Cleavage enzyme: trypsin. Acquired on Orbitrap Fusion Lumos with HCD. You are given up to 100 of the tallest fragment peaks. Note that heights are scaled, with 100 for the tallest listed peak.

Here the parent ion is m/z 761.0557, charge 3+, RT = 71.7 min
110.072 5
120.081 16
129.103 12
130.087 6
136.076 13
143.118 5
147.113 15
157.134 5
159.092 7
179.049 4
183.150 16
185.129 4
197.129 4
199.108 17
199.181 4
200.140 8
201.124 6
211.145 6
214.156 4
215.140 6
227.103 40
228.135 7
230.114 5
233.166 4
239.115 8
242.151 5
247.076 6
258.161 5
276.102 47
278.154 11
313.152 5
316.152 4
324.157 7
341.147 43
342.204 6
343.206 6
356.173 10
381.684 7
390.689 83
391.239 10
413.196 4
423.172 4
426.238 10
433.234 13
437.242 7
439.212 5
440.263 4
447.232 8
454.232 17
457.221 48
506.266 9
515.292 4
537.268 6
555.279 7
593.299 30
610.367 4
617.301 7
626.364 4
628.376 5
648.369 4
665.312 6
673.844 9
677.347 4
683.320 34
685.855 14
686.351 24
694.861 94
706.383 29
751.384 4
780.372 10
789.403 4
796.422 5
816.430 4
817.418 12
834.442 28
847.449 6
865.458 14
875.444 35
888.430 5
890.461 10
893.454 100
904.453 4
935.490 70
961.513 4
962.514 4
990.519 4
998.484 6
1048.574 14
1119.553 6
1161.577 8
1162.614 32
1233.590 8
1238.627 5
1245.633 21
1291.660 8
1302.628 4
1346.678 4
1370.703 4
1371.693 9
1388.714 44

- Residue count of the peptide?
  Its length is 20 residues.

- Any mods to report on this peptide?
  No modifications to list.

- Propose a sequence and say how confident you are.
  FAHTPEPIPENLTQISDLMK
Confidence: 99%
Other candidates: none found

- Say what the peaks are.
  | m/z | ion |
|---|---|
| 147.113 | y(1) +K |
| 278.154 | y(2) +M |
| 391.239 | y(3) +L |
| 506.266 | y(4) +D |
| 593.299 | y(5) +S |
| 706.383 | y(6) +I |
| 834.442 | y(7) +Q |
| 935.490 | y(8) +T |
| 1048.574 | y(9) +L |
| 1162.614 | y(10) +N |
| 1291.660 | y(11) +E |
| 1388.714 | y(12) +P |
| 694.861 | y(12)^2+ |
| 356.173 | b(3) +FAH |
| 457.221 | b(4) +T |
| 683.320 | b(6) +PE |
| 780.372 | b(7) +P |
| 390.689 | b(7)^2+ |
| 893.454 | b(8) +I |
| 447.232 | b(8)^2+ |
| 1119.553 | b(10) +PE |
| 1233.590 | b(11) +N |
| 617.301 | b(11)^2+ |
| 1346.678 | b(12) +L |
| 673.844 | b(12)^2+ |
| 129.103 | y(1)-18 |
| 130.087 | y(1)-17 |
| 816.430 | y(7)-18 |
| 817.418 | y(7)-17 |
| 1370.703 | y(12)-18 |
| 1371.693 | y(12)-17 |
| 685.855 | y(12)-18^2+ |
| 686.351 | y(12)-17^2+ |
| 439.212 | b(4)-18 |
| 665.312 | b(6)-18 |
| 381.684 | b(7)-18^2+ |
| 875.444 | b(8)-18 |
| 865.458 | a(8) |
| 183.150 | int. PI-28 |
| 197.129 | int. LT-18 |
| 199.108 | int. TP |
| 200.140 | int. NL-28 |
| 201.124 | int. IS |
| 211.145 | int. PI |
| 214.156 | int. QI-28 |
| 215.140 | int. LT |
| 227.103 | int. PE |
| 228.135 | int. NL |
| 230.114 | int. TQ |
| 239.115 | int. HT |
| 242.151 | int. QI |
| 316.152 | int. ISD |
| 324.157 | int. PEP |
| 341.147 | int. PEN |
| 437.242 | int. PEPI |
| 454.232 | int. IPEN |
| 555.279 | int. PENLT |
| 110.072 | H immonium |
| 120.081 | F immonium |

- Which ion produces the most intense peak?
  It is b(8) at m/z 893.454: the first 8 residues (FAHTPEPI), charge 1+.